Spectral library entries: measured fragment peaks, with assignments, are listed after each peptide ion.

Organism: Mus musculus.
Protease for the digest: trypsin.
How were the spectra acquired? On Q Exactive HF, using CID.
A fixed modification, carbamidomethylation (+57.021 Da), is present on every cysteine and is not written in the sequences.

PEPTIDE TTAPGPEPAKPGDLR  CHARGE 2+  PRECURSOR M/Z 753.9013
1506.792   100.0 <parent>
1505.621   4.8
1403.709   2.1
1304.688   5.0 <y13>
1233.656   25.7 <y12>
1219.603   4.9 <b13>
1136.598   3.0 <y11>
1055.533   1.1
950.500   1.5 <b10>
946.472   1.8
868.036   1.2
853.487   7.3 <y8>
805.440   1.2
785.579   1.2
763.323   1.2
751.076   1.1
745.299   1.8
744.899   3.1 <parent-H2O^2+>
744.851   1.1
721.410   1.3
703.882   1.3
685.394   1.7 <y6>
677.357   1.6
660.336   1.3
652.847   2.3 <y13^2+>
639.294   1.9
602.328   2.3
557.309   2.6 <y5>
540.302   2.2 <y10^2+>
381.175   1.6 <internal PGPE>
374.150   1.2
353.186   1.7 <b4-H2O>
297.193   1.4 <internal PAK>
288.201   5.8 <y2>
Estimated probability: 0.99

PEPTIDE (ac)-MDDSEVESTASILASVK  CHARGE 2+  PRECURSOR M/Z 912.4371
1823.954   12.1
1334.714   8.6
1206.659   3.4
1204.687   31.0 <y12>
1105.609   75.8 <y11>
1091.415   5.6
1089.411   3.9 <b10-H2O>
1000.359   3.5
978.606   4.1
976.571   79.4 <y10>
941.497   5.4
889.532   43.5 <y9>
849.333   7.1
848.295   12.0 <b7>
844.438   4.8
842.422   11.4
830.312   3.3
788.512   5.6
788.490   39.0 <y8>
765.304   3.9
731.389   3.6
721.257   6.8
719.262   17.6 <b6>
719.246   10.4
717.448   49.5 <y7>
710.882   4.2 <y14^2+>
701.252   6.5 <b6-H2O>
696.252   3.9
691.257   3.5 <a6>
675.240   3.5
631.425   8.9
620.186   49.5 <b5>
605.182   3.7
602.175   100.0 <b5-H2O>
560.225   5.2
553.332   3.9
540.156   3.6
528.299   3.4
528.188   4.6
517.348   5.3
517.334   28.7 <y5>
515.259   4.5
514.267   3.3
491.144   47.3 <b4>
473.132   42.4 <b4-H2O>
463.153   11.2
455.301   3.6
453.208   3.4
447.134   5.3 <internal DDSE>
429.125   24.4
411.113   11.5
404.266   5.6
404.252   20.4 <y4>
404.131   6.5
404.110   30.4 <b3>
401.126   10.9
355.169   3.3
334.208   4.8
333.210   3.6 <y3>
318.096   6.4
316.148   4.1 <internal SEV>
300.081   11.2
290.099   7.3
289.086   5.6 <b2>
Estimated probability: 0.99

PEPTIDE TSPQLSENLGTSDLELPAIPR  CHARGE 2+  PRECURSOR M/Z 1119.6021
2244.705   1.0
2240.275   1.8
2238.162   100.0 <parent>
2235.979   2.8
2220.158   10.6
2131.124   2.6
2050.088   41.1 <y19>
2032.058   2.5 <y19-H2O>
1495.837   1.2 <y14>
1485.756   1.7
1280.318   1.0
1268.695   3.6 <y12>
1236.604   2.9
1217.474   1.0
1066.504   1.9
1027.516   2.2 <b10>
1023.589   1.6 <y9>
970.507   2.2
970.479   3.7 <b9>
952.453   1.3
873.456   1.0
795.487   1.7 <y7>
746.407   1.8
743.355   3.2 <b7>
725.341   1.1 <b7-H2O>
689.354   1.5
666.432   7.0 <y6>
647.338   1.4
628.345   1.5
614.312   1.8 <b6>
577.281   1.3
555.274   1.2
553.347   28.2 <y5>
527.285   3.7 <b5>
509.273   1.6 <b5-H2O>
414.195   2.3 <b4>
385.254   3.0 <y3>
274.179   1.1
272.172   7.9 <y2>
Estimated probability: 0.90